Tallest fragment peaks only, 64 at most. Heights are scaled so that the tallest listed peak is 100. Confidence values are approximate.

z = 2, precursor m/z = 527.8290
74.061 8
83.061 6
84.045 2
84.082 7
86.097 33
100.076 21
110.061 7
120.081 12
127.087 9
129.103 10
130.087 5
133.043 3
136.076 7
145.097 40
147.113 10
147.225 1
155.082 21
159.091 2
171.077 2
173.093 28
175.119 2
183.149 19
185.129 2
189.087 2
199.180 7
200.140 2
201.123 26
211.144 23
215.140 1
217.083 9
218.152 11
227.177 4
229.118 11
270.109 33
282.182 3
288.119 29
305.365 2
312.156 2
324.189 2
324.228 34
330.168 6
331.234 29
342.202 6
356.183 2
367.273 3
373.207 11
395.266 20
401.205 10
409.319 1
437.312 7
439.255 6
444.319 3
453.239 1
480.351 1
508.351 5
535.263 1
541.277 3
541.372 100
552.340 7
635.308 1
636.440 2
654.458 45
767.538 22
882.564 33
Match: ATDILPILAK [high]
Elemental formula: C49H87N11O14
Calculated monoisotopic mass: 1053.6434 Da
Bond coverage: 8 of 9
From protein: alanine--glyoxylate transaminase (BJF96_g6233, A0A2J8C0Q0)
Measured neutral mass: 1053.643 Da
Stretches of unproven order: A1-T2
Assigned peaks: immonium T 74.061 | immonium K-NH3 84.082 | immonium L/I 86.097 | y1-H2O 129.103 | y1-NH3 130.087 | a2 145.097 | y1 147.113 | b2-H2O 155.082 | b2 173.093 | internal LP-CO 183.149 | internal LA 185.129 | internal TD-CO 189.087 | internal IL-CO 199.180 | y2-H2O 200.140 | y2-NH3 201.123 | internal LP 211.144 | internal TD 217.083 | y2 218.152 | internal IL 227.177 | internal DI 229.118 | b3-H2O 270.109 | b3 288.119 | internal TDI-H2O 312.156 | internal ILP 324.228 | internal TDI 330.168 | y3 331.234 | internal DIL 342.202 | a4 373.207 | internal PILA 395.266 | b4 401.205 | internal ILPI 437.312 | internal DILP 439.255 | y4 444.319 | y5 541.372 | y6 654.458 | y7 767.538 | y8 882.564

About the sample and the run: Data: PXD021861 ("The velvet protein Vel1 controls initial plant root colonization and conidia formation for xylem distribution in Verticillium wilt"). Taxonomy: Verticillium dahliae JR2. Proteolysis was carried out with trypsin. Instrument | Q Exactive HF. Fragment peaks have been charge-reduced to 1+ wherever their charge could be determined.